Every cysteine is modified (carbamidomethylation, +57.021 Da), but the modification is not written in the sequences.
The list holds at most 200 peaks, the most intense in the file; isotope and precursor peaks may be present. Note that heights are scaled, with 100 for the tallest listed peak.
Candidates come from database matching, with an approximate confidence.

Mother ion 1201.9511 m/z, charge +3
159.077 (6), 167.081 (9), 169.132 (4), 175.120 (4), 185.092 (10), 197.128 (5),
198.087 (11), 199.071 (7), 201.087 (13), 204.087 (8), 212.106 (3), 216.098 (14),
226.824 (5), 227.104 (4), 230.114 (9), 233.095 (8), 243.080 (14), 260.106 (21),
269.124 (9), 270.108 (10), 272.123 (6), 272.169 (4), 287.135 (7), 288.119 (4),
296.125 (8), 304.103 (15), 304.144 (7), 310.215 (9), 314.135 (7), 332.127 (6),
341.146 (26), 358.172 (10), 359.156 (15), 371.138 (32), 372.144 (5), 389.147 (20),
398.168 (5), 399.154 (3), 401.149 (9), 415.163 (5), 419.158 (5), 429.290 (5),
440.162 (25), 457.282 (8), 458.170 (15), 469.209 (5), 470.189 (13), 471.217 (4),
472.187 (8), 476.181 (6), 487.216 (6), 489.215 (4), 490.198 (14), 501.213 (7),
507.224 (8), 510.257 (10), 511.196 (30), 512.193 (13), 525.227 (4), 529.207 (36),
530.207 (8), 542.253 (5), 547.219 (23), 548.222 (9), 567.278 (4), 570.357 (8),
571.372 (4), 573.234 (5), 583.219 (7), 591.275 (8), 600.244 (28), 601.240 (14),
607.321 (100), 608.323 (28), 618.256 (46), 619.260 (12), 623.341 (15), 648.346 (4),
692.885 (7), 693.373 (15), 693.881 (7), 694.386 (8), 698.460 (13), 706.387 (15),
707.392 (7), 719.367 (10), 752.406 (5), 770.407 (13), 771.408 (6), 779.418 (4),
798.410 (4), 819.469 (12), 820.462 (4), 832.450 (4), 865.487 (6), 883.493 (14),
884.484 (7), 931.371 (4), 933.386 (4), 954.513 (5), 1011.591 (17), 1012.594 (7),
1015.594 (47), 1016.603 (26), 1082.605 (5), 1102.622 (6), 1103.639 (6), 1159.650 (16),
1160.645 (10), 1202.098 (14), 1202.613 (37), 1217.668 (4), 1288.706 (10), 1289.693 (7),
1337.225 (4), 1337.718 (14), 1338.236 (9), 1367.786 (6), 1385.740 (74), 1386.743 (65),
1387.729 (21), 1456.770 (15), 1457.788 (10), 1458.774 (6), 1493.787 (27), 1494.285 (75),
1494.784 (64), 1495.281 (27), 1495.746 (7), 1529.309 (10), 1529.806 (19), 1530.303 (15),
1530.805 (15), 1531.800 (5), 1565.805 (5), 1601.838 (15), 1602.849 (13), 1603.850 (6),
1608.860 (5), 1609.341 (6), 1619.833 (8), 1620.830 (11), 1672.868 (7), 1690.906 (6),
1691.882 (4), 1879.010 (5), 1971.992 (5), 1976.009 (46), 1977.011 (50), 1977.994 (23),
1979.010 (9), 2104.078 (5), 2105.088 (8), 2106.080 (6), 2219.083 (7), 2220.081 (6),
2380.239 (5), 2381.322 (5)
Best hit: EMQSAAPSEPVLFLKPSTAYAPEGSPVLVPAYTR (very high)
Monoisotopic mass: 3602.8331 Da; Explained intensity: 66%; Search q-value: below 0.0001; Protein: Oxaloacetate tautomerase FAHD1, mitochondrial (FAHD1, Q2HJ98); Organism: Bos taurus
Ions assigned:
mz,ion
159.077,internal-SA
167.081,internal-PS-H2O
169.132,internal-PV-CO
175.120,y(1)
185.092,internal-PS
197.128,internal-PV
198.087,internal-QS-H2O
216.098,internal-QS
227.104,internal-EP
230.114,internal-SAA
233.095,a(2)
243.080,b(2)-H2O
260.106,internal-MQ
269.124,internal-QSA-H2O
287.135,internal-QSA
296.125,internal-PSE-H2O
314.135,internal-PSE
358.172,internal-QSAA
371.138,b(3)-H2O
372.144,b(3)-H2O isotope
389.147,b(3)
457.282,internal-PVLF
458.170,b(4)-H2O
476.181,b(4)
510.257,y(4)
529.207,b(5)-H2O
530.207,b(5)-H2O isotope
547.219,b(5)
548.222,b(5) isotope
567.278,internal-PEGSPV
591.275,internal-PSTAYA
600.244,b(6)-H2O
601.240,b(6)-NH3
607.321,y(5)
608.323,y(5) isotope
618.256,b(6)
619.260,b(6) isotope
623.341,internal-PSEPVL
693.373,y(13)^2
698.460,internal-PVLFLK
706.387,y(6)
707.392,y(6) isotope
819.469,y(7)
931.371,b(9)
1015.594,y(9)
1016.603,y(9) isotope
1102.622,y(10)
1159.650,y(11)
1160.645,y(11) isotope
1288.706,y(12)
1337.225,y(25)^2
1385.740,y(13)
1386.743,y(13) isotope
1456.770,y(14)
1493.787,y(28)^2
1494.285,y(28)^2 isotope
1494.784,y(28)^2 2nd isotope
1495.281,y(28)^2 3rd isotope
1529.309,y(29)^2
1529.806,y(29)^2 isotope
1530.303,y(29)^2 2nd isotope
1530.805,y(29)^2 3rd isotope
1601.838,y(15)-H2O
1602.849,y(15)-H2O isotope
1603.850,y(15)-H2O 2nd isotope
1619.833,y(15)
1620.830,y(15) isotope
1672.868,y(16)-H2O
1690.906,y(16)
1976.009,y(19)
1977.011,y(19) isotope
2104.078,y(20)
2105.088,y(20) isotope
2106.080,y(20) 2nd isotope
2219.083,b(21)
2220.081,b(21) isotope

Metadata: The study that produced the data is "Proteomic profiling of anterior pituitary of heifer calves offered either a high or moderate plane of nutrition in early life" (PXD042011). The material is from Bos taurus. Sample details: material: anterior pituitary; time: 21 weeks of age. The peptides come from proteins digested with trypsin. Instrument used: Q Exactive HF. Fragmentation used: HCD.